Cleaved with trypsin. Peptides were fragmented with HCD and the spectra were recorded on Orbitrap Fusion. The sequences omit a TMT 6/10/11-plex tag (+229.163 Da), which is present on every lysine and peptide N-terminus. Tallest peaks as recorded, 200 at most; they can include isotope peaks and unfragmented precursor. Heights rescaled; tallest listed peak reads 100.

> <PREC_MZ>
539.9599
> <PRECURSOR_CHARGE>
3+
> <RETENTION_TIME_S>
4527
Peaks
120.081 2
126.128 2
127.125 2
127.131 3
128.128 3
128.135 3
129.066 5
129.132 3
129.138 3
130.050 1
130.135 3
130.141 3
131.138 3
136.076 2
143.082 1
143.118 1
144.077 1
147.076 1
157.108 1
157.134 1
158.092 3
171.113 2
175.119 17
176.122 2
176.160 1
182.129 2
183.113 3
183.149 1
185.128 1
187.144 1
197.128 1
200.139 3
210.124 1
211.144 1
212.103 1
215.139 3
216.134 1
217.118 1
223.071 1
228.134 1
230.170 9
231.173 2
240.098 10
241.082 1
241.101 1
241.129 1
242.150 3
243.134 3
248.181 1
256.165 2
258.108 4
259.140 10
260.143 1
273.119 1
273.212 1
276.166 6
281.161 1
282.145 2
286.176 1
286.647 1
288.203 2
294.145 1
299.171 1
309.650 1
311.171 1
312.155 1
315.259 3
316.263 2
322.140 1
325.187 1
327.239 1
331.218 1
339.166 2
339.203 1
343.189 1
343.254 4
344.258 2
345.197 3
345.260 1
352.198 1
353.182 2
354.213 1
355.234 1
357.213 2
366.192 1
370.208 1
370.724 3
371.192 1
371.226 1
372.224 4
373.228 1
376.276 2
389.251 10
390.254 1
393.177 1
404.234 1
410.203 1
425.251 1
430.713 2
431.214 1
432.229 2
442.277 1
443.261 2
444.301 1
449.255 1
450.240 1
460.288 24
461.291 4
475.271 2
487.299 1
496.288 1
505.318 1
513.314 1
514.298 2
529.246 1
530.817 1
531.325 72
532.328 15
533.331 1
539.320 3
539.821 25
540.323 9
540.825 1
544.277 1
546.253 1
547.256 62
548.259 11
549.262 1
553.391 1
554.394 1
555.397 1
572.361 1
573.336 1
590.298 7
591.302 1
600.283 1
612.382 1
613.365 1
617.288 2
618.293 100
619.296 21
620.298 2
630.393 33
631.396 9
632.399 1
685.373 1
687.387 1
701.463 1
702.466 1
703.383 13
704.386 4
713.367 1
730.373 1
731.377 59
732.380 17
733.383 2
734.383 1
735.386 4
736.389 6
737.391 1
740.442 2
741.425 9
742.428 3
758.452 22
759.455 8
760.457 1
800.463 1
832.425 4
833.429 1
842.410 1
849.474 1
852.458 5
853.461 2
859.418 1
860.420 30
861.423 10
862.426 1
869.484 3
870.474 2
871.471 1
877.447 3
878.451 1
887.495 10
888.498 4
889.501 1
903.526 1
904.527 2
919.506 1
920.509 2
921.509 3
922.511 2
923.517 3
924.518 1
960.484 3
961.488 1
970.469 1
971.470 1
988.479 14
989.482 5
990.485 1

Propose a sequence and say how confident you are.
* DSDALEQVAALTR | very strong

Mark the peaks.
618.293: b4
531.325: y5
547.256: b3
731.377: b5
630.393: y6
860.420: b6
460.288: y4
758.452: y7
619.296: b4 isotope
732.380: b5 isotope
175.119: y1
532.328: y5 isotope
988.479: b7
703.383: a5
548.259: b3 isotope
861.423: b6 isotope
240.098: internal-EQ-H2O
389.251: y3
887.495: y8
259.140: y2-NH3
631.396: y6 isotope
741.425: y7-NH3
230.170: whole tag
759.455: y7 isotope
590.298: a4
276.166: y2
989.482: b7 isotope
832.425: a6
461.291: y4 isotope
888.498: y8 isotope
372.224: y3-NH3
258.108: internal-EQ
704.386: a5 isotope
158.092: y1-NH3
370.724: y7-H2O++
345.197: b1
869.484: y8-H2O
742.428: y7-NH3 isotope
243.134: internal-LE
215.139: internal-LT
127.131: reporter ion
242.150: internal-VAA
129.138: reporter ion
960.484: a7
129.132: reporter ion
130.141: reporter ion
128.128: reporter ion
128.135: reporter ion
131.138: reporter ion
130.135: reporter ion
200.139: internal-QV-CO
432.229: b2
620.298: b4 2nd isotope
514.298: y5-NH3
231.173: whole tag isotope
733.383: b5 2nd isotope
171.113: internal-VA
256.165: internal-AAL
126.128: reporter ion
127.125: reporter ion
870.474: y8-NH3
443.261: y4-NH3
353.182: internal-LEQ-H2O
740.442: y7-H2O
176.122: y1 isotope
357.213: internal-AALT
833.429: a6 isotope
591.302: a4 isotope
390.254: y3 isotope
734.383: b5 3rd isotope
533.331: y5 2nd isotope
862.426: b6 2nd isotope
185.128: internal-AL
513.314: y5-H2O
228.134: internal-QV
157.134: internal-AL-CO
371.226: y7-H2O++ isotope
760.457: y7 2nd isotope
299.171: internal-QVA
961.488: a7 isotope
549.262: b3 2nd isotope
600.283: b4-H2O
143.118: internal-VA-CO
713.367: b5-H2O
370.208: internal-QVAA
970.469: b7-H2O
529.246: b3-H2O
241.101: internal-EQ-H2O isotope
990.485: b7 2nd isotope
260.143: y2-NH3 isotope
143.082: internal-AA
871.471: y8-NH3 isotope
632.399: y6 2nd isotope
286.176: internal-ALT
187.144: internal-LT-CO
404.234: a2
371.192: internal-LEQ
613.365: y6-NH3
842.410: b6-H2O
197.128: internal-LT-H2O
889.501: y8 2nd isotope
157.108: y1-H2O
612.382: y6-H2O
442.277: y4-H2O
971.470: b7-H2O isotope
373.228: y3-NH3 isotope
355.234: internal-VAAL

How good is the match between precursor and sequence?
The expected m/z is 539.9597, making the error +0.4 ppm.